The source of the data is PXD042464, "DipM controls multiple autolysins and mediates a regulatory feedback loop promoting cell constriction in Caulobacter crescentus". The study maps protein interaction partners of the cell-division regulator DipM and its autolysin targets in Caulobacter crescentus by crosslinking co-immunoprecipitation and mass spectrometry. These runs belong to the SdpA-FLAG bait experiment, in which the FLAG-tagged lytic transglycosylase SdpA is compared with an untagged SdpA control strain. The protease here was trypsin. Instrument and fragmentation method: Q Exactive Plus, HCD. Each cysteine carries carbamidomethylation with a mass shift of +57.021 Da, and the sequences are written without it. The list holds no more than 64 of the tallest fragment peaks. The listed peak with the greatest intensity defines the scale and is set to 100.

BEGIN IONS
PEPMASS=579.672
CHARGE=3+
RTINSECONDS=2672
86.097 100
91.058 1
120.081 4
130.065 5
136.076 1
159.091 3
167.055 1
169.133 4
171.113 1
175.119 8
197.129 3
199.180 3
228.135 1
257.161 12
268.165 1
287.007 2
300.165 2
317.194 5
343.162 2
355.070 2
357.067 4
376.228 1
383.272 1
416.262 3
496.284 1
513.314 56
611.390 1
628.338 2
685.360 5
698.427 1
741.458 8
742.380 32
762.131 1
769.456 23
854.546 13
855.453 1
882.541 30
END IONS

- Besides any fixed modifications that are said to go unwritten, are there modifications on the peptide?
  No, none to report.

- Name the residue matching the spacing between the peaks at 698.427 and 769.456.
  Delta = 71.029; match: alanine (A) (residue mass 71.037).

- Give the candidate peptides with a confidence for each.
  1. LLRVESALIGGDPVAAR	very strong, 99%

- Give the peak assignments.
  86.097  L/I immonium
169.133  int. PV-CO
171.113  int. IG
175.119  y(1)
197.129  int. PV
199.180  a(2)
228.135  int. IGG
257.161  y(5)^2+
268.165  int. PVA
300.165  y(3)-NH3
317.194  y(3)
343.162  int. IGGD
376.228  b(7)-H2O^2+
383.272  b(3)
416.262  y(4)
496.284  y(5)-NH3
513.314  y(5)
611.390  b(5)
628.338  y(6)
685.360  y(7)
698.427  b(6)
741.458  a(7)
742.380  y(8)
769.456  b(7)
854.546  a(8)
855.453  y(9)
882.541  b(8)

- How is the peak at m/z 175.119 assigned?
  Peak at m/z 175.119, assigned y(1): the last residue (R), charge 1+.

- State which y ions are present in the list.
  y1, y3, y4, y5, y6, y7, y8 and y9.

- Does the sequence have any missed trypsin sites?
  Uncut after R3; total 1.